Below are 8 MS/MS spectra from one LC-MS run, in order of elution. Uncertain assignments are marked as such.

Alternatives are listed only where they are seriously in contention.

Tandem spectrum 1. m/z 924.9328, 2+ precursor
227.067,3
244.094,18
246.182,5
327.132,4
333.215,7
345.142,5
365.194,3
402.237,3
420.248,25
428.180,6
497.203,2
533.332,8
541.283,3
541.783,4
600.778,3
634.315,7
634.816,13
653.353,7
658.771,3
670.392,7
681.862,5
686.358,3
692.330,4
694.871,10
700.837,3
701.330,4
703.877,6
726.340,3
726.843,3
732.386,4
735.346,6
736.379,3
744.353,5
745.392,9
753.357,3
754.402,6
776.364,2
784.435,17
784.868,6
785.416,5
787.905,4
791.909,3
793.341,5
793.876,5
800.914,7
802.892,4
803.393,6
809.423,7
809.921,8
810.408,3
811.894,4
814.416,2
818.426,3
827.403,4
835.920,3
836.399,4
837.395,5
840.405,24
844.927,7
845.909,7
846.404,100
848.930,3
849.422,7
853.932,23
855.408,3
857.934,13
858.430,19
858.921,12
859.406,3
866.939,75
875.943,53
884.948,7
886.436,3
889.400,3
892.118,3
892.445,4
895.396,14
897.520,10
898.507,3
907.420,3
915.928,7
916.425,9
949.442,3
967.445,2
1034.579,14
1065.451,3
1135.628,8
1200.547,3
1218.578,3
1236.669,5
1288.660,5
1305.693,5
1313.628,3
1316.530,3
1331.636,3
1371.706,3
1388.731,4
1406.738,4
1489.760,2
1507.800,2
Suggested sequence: DQTTS[Phospho]TTHINHISSVK (good)
Formula: C73H122N23O31P
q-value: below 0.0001
Assigned peaks: y2 (246.182) | y3 (333.215) | y4 (420.248) | y5 (533.332) | y6 (670.392) | y7 (784.435) | y8 (897.520) | y9 (1034.579) | y10 (1135.628) | y11 (1236.669) | y14^2 (803.393) | b2 (244.094) | b3 (345.142) | b11 (1316.530) | b11^2 (658.771) | y4-H2O (402.237) | y12-H3PO4 (1305.693) | y13-H3PO4 (1406.738) | y13-H3PO4^2 (703.877) | y13-NH3^2 (744.353) | y14-H3PO4 (1507.800) | y14-H3PO4^2 (754.402) | y15-H3PO4^2 (818.426) | b2-NH3 (227.067) | b3-H2O (327.132) | b4-H2O (428.180) | b9-H3PO4 (967.445) | b12-H3PO4 (1331.636) | b14-H3PO4^2 (753.357) | b14-H2O^2 (793.341) | b15-H3PO4^2 (802.892) | p-H3PO4^2 (875.943) | p-H2O^2 (915.928) | p-NH3^2 (916.425) | internal HIN (365.194)

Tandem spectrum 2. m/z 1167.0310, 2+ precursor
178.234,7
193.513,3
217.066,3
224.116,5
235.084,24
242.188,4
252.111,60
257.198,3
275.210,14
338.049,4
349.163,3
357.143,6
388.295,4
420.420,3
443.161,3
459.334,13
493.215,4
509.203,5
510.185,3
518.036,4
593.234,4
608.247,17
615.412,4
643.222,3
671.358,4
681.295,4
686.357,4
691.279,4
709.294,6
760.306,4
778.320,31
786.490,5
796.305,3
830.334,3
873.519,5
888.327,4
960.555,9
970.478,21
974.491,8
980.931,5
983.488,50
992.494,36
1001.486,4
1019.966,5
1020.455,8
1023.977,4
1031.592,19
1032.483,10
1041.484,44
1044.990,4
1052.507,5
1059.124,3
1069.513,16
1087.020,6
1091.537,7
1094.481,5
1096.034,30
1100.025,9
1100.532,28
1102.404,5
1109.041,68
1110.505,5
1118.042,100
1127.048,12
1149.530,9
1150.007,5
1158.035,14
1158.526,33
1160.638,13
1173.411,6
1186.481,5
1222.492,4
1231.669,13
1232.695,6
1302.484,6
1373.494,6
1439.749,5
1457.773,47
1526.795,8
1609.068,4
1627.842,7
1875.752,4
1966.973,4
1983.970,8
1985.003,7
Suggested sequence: NHPGSDTS[Phospho]PEAEASSGGGGVALKK (firm)
Formula: C92H150N29O40P
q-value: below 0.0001
Assigned peaks: y2 (275.210) | y3 (388.295) | y4 (459.334) | y6 (615.412) | y9 (786.490) | y10 (873.519) | y11 (960.555) | y12 (1031.592) | y13 (1160.638) | y14 (1231.669) | y16 (1457.773) | y22^2 (1041.484) | b2 (252.111) | b3 (349.163) | b5 (493.215) | b6 (608.247) | b7 (709.294) | b10 (1102.404) | b11 (1173.411) | b12 (1302.484) | b13 (1373.494) | b19^2 (888.327) | y2-H2O (257.198) | y16-H2O (1439.749) | y17-H3PO4 (1526.795) | y18-H3PO4 (1627.842) | y22-H3PO4 (1983.970) | y22-H3PO4^2 (992.494) | y22-H2O^2 (1032.483) | b2-NH3 (235.084) | b7-H2O (691.279) | b8-H3PO4 (778.320) | b12-NH3^2 (643.222) | b22-H3PO4^2 (980.931) | b23-H3PO4^2 (1044.990) | a2 (224.116) | a7 (681.295) | p-H3PO4^2 (1118.042) | p-H2O^2 (1158.035) | p-NH3^2 (1158.526) | internal LK (242.188) | internal PGSD (357.143)

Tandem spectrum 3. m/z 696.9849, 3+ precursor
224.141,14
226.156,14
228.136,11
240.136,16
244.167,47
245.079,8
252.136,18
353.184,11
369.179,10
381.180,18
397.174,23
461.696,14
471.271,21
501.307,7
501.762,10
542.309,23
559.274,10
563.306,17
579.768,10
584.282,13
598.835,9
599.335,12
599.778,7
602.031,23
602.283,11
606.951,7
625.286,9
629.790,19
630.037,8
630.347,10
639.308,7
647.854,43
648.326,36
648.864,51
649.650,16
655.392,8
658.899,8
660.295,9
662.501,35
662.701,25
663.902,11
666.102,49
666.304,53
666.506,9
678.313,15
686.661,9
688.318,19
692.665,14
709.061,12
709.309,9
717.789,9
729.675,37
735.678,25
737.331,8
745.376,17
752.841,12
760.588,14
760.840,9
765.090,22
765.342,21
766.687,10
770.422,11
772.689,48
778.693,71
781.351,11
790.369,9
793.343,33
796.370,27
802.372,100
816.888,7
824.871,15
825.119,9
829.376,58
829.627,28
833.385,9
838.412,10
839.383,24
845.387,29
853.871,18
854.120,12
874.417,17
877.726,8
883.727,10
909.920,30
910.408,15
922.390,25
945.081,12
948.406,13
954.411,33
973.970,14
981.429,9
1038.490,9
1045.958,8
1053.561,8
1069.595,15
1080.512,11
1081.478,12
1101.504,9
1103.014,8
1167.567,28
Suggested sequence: RHSS[Phospho]LPTESDEDIAPAQR (speculative) / RHSSLPTES[Phospho]DEDIAPAQR (speculative) / RHS[Phospho]SLPTESDEDIAPAQR (speculative) / RHSSLPT[Phospho]ESDEDIAPAQR (speculative)
Assigned peaks, assuming the first: y4 (471.271) | y5 (542.309) | y6 (655.392) | y7 (770.422) | y10 (1101.504) | y12^2 (666.304) | b12^2 (717.789) | b5-H3PO4 (563.306)

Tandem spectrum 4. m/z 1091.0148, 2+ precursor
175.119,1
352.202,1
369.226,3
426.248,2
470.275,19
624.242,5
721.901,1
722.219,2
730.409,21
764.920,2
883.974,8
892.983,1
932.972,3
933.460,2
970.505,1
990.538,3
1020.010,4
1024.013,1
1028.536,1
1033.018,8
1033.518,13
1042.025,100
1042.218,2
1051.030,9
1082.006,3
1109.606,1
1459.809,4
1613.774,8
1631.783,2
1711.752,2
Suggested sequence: SGGDTHS[Phospho]PPRGLGPSIDTPPR (good)
Formula: C88H142N29O34P
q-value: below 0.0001
Assigned peaks: y1 (175.119) | y3 (369.226) | y4 (470.275) | y11 (1109.606) | y14 (1459.809) | y14^2 (730.409) | b7 (722.219) | b17 (1711.752) | y3-NH3 (352.202) | y14-NH3^2 (721.901) | y15-H3PO4^2 (764.920) | y17-H3PO4^2 (883.974) | b7-H3PO4 (624.242) | b17-H3PO4 (1613.774) | p-H3PO4^2 (1042.025) | p-H2O^2 (1082.006)

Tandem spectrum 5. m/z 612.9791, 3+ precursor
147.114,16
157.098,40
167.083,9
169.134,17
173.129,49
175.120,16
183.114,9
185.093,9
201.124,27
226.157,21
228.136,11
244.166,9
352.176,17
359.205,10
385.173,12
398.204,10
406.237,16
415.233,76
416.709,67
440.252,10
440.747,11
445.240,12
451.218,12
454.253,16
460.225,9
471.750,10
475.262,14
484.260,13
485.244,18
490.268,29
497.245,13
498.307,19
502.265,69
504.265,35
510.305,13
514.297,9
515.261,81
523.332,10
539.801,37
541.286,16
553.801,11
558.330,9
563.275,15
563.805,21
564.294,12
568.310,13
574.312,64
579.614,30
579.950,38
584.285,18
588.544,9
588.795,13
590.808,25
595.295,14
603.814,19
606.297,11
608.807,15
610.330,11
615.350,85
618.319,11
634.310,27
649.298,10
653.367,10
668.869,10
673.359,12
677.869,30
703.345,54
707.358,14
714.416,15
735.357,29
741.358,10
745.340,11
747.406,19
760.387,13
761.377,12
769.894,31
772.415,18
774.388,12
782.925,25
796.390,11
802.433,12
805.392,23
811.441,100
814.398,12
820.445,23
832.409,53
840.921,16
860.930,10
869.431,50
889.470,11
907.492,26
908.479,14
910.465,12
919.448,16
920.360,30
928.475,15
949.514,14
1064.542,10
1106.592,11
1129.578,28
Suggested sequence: VGASTKLDSS[Phospho]PVLSPGNK (tentative) / VGASTKLDS[Phospho]SPVLSPGNK (speculative)
Assigned peaks, assuming the first: y1 (147.114) | y4 (415.233) | y5 (502.265) | y6 (615.350) | y7 (714.416) | y8^2 (406.237) | y15^2 (805.392) | y16^2 (840.921) | y17^2 (869.431) | b2 (157.098) | b3 (228.136) | b15^2 (760.387) | y5-H2O (484.260) | y5-NH3 (485.244) | y9-H3PO4^2 (440.747) | y15-H2O^2 (796.390) | y16-NH3^2 (832.409) | y17-H3PO4^2 (820.445) | b5-H2O (398.204) | b10-H3PO4 (928.475) | b14-NH3^2 (703.345)

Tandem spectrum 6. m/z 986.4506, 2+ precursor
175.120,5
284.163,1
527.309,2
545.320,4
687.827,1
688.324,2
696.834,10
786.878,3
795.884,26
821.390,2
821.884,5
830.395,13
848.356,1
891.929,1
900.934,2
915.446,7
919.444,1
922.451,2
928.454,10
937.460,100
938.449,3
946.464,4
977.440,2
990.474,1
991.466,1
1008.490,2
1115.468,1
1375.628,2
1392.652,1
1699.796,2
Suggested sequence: TLS[Phospho]PTPSAEGYQDVRDR (good) / TLSPT[Phospho]PSAEGYQDVRDR (speculative)
Formula: C79H127N24O33P
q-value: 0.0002
Assigned peaks, assuming the first: y1 (175.120) | y4 (545.320) | y8 (1008.490) | y12 (1392.652) | y12^2 (696.834) | y14^2 (795.884) | y4-H2O (527.309) | y8-H2O (990.474) | y8-NH3 (991.466) | y12-NH3 (1375.628) | y12-H2O^2 (687.827) | y12-NH3^2 (688.324) | y14-H2O^2 (786.878) | y15-H3PO4^2 (830.395) | b3-H3PO4 (284.163) | b16-H3PO4 (1699.796) | p-H3PO4^2 (937.460) | p-H2O^2 (977.440)

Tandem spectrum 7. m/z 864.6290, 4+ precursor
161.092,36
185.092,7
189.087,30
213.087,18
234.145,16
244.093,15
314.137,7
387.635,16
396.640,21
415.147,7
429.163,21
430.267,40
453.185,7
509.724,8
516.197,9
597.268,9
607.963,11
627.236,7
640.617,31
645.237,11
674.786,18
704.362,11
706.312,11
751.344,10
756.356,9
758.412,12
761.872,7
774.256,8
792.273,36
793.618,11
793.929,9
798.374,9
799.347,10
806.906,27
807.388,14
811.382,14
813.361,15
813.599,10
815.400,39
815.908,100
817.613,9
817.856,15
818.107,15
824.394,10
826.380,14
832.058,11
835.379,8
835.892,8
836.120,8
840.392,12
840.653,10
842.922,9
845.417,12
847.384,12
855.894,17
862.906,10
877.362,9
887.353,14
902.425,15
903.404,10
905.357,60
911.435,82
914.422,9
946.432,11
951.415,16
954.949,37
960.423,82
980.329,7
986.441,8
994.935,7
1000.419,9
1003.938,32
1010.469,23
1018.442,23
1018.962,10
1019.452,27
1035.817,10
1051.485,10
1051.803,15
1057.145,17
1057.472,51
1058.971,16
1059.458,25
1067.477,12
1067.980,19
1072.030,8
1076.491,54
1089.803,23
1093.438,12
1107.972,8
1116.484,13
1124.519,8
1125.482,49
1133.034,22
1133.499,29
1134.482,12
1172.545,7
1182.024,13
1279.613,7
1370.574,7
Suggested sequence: TSPDTDSEM[Oxidation]LIDQSPSDDKGHTEENLS[Phospho]PVSK (good)
Formula: C137H220N37O63PS
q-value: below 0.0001
Assigned peaks: y2 (234.145) | y4 (430.267) | y5 (597.268) | y7 (824.394) | y17^2 (960.423) | y17^3 (640.617) | y18^2 (1003.938) | y20^2 (1125.482) | y21^2 (1182.024) | y29^3 (1089.803) | b2 (189.087) | b10 (1093.438) | y13-H3PO4^2 (704.362) | y14-H3PO4^2 (761.872) | y16-H3PO4^2 (862.906) | y17-H3PO4^2 (911.435) | y17-H2O^2 (951.415) | y18-H3PO4^2 (954.949) | y18-H2O^2 (994.935) | y19-H2O^2 (1058.971) | y20-H3PO4^2 (1076.491) | y20-H2O^2 (1116.484) | y21-H3PO4^2 (1133.034) | a2 (161.092) | internal PDT (314.137) | internal PSDD (415.147) | internal PDTD (429.163) | internal PDTDS (516.197) | internal PDTDSE (645.237)

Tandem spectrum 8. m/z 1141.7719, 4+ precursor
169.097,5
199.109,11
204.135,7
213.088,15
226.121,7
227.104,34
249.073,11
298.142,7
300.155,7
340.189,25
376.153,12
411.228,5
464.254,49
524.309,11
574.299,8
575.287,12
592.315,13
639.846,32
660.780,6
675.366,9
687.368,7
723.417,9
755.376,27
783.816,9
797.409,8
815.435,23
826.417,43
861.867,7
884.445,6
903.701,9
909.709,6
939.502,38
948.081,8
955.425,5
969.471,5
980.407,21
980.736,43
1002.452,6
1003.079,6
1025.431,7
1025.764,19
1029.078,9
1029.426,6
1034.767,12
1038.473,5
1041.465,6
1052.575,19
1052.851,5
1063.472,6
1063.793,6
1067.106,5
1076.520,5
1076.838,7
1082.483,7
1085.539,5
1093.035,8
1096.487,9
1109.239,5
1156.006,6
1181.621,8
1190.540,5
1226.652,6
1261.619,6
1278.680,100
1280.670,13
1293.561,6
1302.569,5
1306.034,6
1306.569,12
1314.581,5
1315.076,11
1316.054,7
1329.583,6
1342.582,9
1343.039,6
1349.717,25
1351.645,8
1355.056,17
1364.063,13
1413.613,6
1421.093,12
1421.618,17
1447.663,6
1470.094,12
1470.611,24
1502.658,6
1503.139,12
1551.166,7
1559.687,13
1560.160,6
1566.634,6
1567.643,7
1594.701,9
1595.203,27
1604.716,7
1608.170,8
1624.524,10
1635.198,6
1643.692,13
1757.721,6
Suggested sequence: IADFGMC[Carbamidomethyl]KEHMMDGVTT[Phospho]RTFC[Carbamidomethyl]GTPDYIAPEIIAYQPYGK (speculative) / IADFGMC[Carbamidomethyl]KEHMMDGVT[Phospho]TRTFC[Carbamidomethyl]GTPDYIAPEIIAYQPYGK (speculative) / IADFGMC[Carbamidomethyl]KEHMMDGVTTRT[Phospho]FC[Carbamidomethyl]GTPDYIAPEIIAYQPYGK (speculative) / IADFGMC[Carbamidomethyl]KEHMMDGVTTRTFC[Carbamidomethyl]GT[Phospho]PDYIAPEIIAYQPYGK (speculative)
Assigned peaks, assuming the first: y2 (204.135) | y4 (464.254) | y5 (592.315) | y6 (755.376) | y7 (826.417) | y8 (939.502) | y9 (1052.575) | y10 (1181.621) | y11 (1278.680) | y11^2 (639.846) | y12 (1349.717) | y12^2 (675.366) | b3 (300.155) | b11^2 (660.780) | b13 (1566.634) | b13^2 (783.816) | b15^2 (861.867) | b23^2 (1364.063) | b23^3 (909.709) | b25^2 (1470.094) | b25^3 (980.407) | b26^3 (1034.767) | b27^2 (1608.170) | b28^2 (1643.692) | y5-NH3 (575.287) | b11-H2O (1302.569) | b19-H3PO4^2 (1082.483) | b20-H3PO4^2 (1156.006) | b23-H3PO4^2 (1315.076) | b23-H2O^2 (1355.056) | b25-H3PO4^2 (1421.093) | b26-H3PO4^2 (1502.658) | b28-H3PO4^2 (1594.701) | b28-NH3^2 (1635.198) | internal AP (169.097) | internal TP (199.109) | internal PD (213.088) | internal QP (226.121) | internal PE (227.104) | internal APE (298.142) | internal PEI (340.189) | internal PDY (376.153) | internal IAPE (411.228) | internal PEIIA (524.309) | b25^3 iso1 (980.736) | b13 iso1 (1567.643) | b28-H3PO4^2 iso1 (1595.203)

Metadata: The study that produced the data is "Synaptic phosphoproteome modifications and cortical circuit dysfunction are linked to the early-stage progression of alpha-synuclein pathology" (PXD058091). organism=Mus musculus. Experimental condition: strain: C57; material: sensorimotor cortex homogenate; treatment: alpha-synuclein preformed fibrils; time: 3 months post-injection; extract: phosphopeptide enrichment (PolyMAC). The protein sample was treated with trypsin for digestion. These are HCD spectra acquired on Orbitrap Fusion Lumos.